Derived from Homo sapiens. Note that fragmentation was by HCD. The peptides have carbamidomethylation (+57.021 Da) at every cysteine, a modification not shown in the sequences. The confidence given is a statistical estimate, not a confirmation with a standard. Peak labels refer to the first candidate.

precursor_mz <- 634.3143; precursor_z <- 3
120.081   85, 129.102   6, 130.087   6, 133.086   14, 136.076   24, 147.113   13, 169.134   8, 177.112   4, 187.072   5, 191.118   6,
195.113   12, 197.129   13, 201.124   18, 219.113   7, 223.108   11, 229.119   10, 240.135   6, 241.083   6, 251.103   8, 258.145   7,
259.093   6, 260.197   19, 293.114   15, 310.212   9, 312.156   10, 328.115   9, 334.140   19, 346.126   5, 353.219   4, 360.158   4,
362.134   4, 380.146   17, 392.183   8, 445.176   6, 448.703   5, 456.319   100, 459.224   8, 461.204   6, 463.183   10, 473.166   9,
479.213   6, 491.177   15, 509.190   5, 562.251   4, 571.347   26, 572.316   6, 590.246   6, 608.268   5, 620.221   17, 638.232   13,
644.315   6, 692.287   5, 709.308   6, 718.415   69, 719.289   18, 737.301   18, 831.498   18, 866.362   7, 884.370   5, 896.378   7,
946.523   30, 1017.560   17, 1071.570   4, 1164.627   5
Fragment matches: 456.319 y4, 120.081 Imm-F, 718.415 y6, 946.523 y8, 571.347 y5, 136.076 Imm-Y, 260.197 y2, 334.140 internal-FAD, 737.301 b6, 201.124 internal-EV-CO, 719.289 b6-H2O, 831.498 y7, 620.221 b5-H2O, 1017.560 y9, 380.146 internal-ESY, 491.177 b4-H2O, 293.114 internal-YE, 197.129 internal-PV, 147.113 y1, 638.232 b5, 223.108 internal-SY-CO, 312.156 internal-DPV, 229.119 internal-EV, 310.212 internal-PVI, 328.115 b3-H2O, 459.224 internal-FDPV, 169.134 internal-PV-CO, 251.103 internal-SY, 392.183 internal-YEV, 866.362 b7-H2O, 219.113 internal-FA, 191.118 internal-FA-CO, 259.093 b2, 129.102 y1-H2O, 241.083 b2-H2O, 130.087 y1-NH3, 479.213 internal-SYEV, 709.308 a6, 346.126 b3, 509.190 b4, 1164.627 y10, 187.072 internal-AD, 884.370 b7, 362.134 internal-ESY-H2O, 360.158 internal-FDP
Ranked matches:
* EESYEVFADLFDPVIK, 99%
Calculated mass: 1899.9142 Da
Explained intensity: 85%
Bonds covered: 13 of 15
Organism: Homo sapiens
Observed mass: 1899.921 Da
Residues whose order the peaks leave open: P13-V14